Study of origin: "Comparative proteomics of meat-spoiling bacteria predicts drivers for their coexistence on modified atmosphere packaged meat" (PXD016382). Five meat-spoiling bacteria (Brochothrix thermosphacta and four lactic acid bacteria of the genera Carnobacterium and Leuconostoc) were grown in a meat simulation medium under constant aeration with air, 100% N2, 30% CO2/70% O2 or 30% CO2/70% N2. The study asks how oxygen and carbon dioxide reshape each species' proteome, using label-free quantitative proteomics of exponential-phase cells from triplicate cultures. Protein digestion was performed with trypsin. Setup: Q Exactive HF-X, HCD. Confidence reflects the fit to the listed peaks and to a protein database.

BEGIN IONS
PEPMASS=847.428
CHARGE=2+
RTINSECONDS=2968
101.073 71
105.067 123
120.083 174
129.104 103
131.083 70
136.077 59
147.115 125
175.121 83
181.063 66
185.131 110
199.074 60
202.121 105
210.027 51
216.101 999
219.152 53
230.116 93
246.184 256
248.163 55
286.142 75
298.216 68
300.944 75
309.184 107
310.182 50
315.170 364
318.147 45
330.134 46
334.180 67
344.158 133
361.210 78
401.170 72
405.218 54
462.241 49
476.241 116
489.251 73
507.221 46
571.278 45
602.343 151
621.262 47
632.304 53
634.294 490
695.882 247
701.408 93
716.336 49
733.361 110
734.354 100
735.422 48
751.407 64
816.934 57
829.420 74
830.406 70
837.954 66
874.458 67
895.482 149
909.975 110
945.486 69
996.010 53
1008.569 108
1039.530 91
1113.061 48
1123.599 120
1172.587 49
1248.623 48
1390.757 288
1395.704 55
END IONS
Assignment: (cam)-TANYNNILVPMDGSK - moderate
Precursor neutral mass: 1692.841 Da
Labelled peaks: 147.115 y1 +K, 634.294 y6, 733.361 y7 +V, 230.116 b2 +(cam)-TA, 344.158 b3 +N, 507.221 b4 +Y, 621.262 b5 +N, 129.104 y1-H2O, 716.336 y7-NH3, 829.420 y8-NH3, 131.083 a1, 202.121 a2, 136.077 immonium Y